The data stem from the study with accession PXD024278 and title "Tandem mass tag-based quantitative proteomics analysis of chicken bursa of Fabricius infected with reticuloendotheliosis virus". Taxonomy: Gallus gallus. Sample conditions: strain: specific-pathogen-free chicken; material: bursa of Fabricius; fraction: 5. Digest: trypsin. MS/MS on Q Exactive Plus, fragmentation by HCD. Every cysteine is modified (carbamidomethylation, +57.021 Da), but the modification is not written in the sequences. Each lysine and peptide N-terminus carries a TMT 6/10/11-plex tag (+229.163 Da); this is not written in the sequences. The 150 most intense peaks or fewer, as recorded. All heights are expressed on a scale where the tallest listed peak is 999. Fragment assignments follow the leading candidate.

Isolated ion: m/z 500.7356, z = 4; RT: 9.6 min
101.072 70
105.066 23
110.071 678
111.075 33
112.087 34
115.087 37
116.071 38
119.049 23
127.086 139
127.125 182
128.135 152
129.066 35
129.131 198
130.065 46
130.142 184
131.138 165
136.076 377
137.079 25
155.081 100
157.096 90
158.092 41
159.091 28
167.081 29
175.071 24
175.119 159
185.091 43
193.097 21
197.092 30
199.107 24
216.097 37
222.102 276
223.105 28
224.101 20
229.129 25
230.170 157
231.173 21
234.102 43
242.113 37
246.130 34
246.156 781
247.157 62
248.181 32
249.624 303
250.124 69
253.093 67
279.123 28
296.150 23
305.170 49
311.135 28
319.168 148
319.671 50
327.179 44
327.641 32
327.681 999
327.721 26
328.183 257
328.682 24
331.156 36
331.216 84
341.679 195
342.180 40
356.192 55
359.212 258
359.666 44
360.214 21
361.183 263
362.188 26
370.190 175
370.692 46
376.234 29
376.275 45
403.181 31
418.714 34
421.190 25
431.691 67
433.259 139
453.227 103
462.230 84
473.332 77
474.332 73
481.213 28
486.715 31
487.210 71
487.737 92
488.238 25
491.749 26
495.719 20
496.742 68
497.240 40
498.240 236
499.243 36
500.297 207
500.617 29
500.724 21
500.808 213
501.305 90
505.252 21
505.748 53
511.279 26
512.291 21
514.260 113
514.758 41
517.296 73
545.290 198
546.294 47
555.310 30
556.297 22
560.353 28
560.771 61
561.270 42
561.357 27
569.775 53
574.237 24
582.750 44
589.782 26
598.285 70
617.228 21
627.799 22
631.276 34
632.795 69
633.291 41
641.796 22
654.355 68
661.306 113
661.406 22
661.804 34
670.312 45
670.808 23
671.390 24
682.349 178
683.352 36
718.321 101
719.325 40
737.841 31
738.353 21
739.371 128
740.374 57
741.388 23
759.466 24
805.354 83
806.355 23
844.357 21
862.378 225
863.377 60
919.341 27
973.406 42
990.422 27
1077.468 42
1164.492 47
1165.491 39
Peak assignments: [(175.119, "y1 +R"), (246.156, "y2 +A"), (361.183, "y3 +D"), (498.240, "y4 +H"), (249.624, "y4 2+"), (661.306, "y5 +Y"), (331.156, "y5 2+"), (718.321, "y6 +G"), (359.666, "y6 2+"), (805.354, "y7 +S"), (403.181, "y7 2+"), (862.378, "y8 +G"), (431.691, "y8 2+"), (495.719, "y9 2+ +Q"), (1077.468, "y10 +S"), (1164.492, "y11 +S"), (582.750, "y11 2+"), (631.276, "y12 2+ +P"), (421.190, "y12 3+"), (359.212, "b1 +E"), (545.290, "b2 +W"), (682.349, "b3 +H"), (341.679, "b3 2+"), (739.371, "b4 +G"), (370.190, "b4 2+"), (418.714, "b5 2+ +P"), (462.230, "b6 2+ +S"), (505.748, "b7 2+ +S"), (569.775, "b8 2+ +Q"), (598.285, "b9 2+ +G"), (641.796, "b10 2+ +S"), (670.312, "b11 2+ +G"), (158.092, "y1-NH3"), (229.129, "y2-NH3"), (481.213, "y4-NH3"), (844.357, "y8-H2O"), (973.406, "y9-NH3"), (486.715, "y9-H2O 2+"), (487.210, "y9-NH3 2+"), (574.237, "y11-NH3 2+"), (453.227, "b6-H2O 2+"), (496.742, "b7-H2O 2+"), (560.771, "b8-H2O 2+"), (632.795, "b10-H2O 2+"), (331.216, "a1"), (517.296, "a2"), (654.355, "a3"), (127.086, "int GP-CO"), (155.081, "int GP"), (157.096, "int PS-CO"), (167.081, "int PS-H2O"), (175.071, "int SS"), (185.091, "int PS"), (216.097, "int SQ"), (224.101, "int GPS-H2O"), (242.113, "int GPS"), (253.093, "int HD"), (101.072, "immonium Q"), (110.071, "immonium H"), (112.087, "immonium R-NH3"), (136.076, "immonium Y"), (159.091, "immonium W"), (230.170, "intact tag"), (127.125, "tag reporter"), (128.135, "tag reporter"), (129.131, "tag reporter"), (130.142, "tag reporter"), (131.138, "tag reporter"), (111.075, "immonium H M+1"), (137.079, "immonium Y M+1"), (231.173, "intact tag M+1"), (247.157, "y2 M+1"), (250.124, "y4 2+ M+1"), (342.180, "b3 2+ M+1"), (360.214, "b1 M+1"), (362.188, "y3 M+1"), (370.692, "b4 2+ M+1"), (497.240, "b7-H2O 2+ M+1"), (499.243, "y4 M+1"), (546.294, "b2 M+1"), (561.270, "b8-H2O 2+ M+1"), (633.291, "b10-H2O 2+ M+1"), (683.352, "b3 M+1"), (719.325, "y6 M+1"), (740.374, "b4 M+1"), (806.355, "y7 M+1"), (863.377, "y8 M+1"), (1165.491, "y11 M+1")]
Putative peptide: EWHGPSSQGSGYHDAR
Certainty: very high
Theoretical neutral mass: 1998.9135 Da | Error: -0.1 ppm | Explained intensity: 67% | Bonds covered: 15 of 15 | Taxon: Gallus gallus | Order not shown by the fragments: none